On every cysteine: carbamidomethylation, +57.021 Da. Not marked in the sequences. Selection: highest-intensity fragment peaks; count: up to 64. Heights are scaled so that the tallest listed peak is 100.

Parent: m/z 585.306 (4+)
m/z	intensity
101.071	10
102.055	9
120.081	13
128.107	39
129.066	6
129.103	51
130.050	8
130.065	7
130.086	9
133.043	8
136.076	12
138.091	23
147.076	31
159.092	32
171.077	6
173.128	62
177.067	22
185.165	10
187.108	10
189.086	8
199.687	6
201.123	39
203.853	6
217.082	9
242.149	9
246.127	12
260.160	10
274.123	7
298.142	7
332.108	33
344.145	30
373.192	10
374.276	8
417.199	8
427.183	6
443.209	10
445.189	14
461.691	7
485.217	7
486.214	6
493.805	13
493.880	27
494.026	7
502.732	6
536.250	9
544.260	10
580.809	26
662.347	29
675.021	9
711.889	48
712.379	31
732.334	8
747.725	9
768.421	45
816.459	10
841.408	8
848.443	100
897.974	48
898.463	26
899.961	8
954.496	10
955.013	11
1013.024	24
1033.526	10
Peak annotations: [(374.276, "y3"), (816.459, "y7"), (662.347, "y11²⁺"), (768.421, "y13²⁺"), (848.443, "y14²⁺"), (897.974, "y15²⁺"), (675.021, "y17³⁺"), (201.123, "b2"), (544.260, "b5"), (129.103, "y1-H2O"), (130.086, "y1-NH3"), (298.142, "b3-H2O"), (173.128, "a2"), (189.086, "int. TD-CO"), (217.082, "int. TD"), (246.127, "int. CL-CO"), (274.123, "int. CL"), (332.108, "int. TDD"), (344.145, "int. DDL"), (373.192, "int. LVC"), (445.189, "int. TDDL"), (536.250, "int. CLVY"), (101.071, "imm. Q"), (133.043, "imm. C(cam)"), (136.076, "imm. Y")]
Candidate: VTDDLVCLVYKTDQAQDVKK, probability 0.99
Modified residues: only the fixed ones | Theoretical neutral mass: 2337.1886 Da | Matched intensity: 51% | Backbone bonds with an ion: 8 of 19 | Taxon: Homo sapiens | Stretches of unproven order: V1-T2, D4-L5, L8-V9, Y10-D13, Q14-D17, V18-K20

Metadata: Species of origin: Homo sapiens. The sample: clinical group: acute myeloid leukemia; method: Q Exactive LC-MS/MS. The digestion used trypsin. Fragmented by HCD.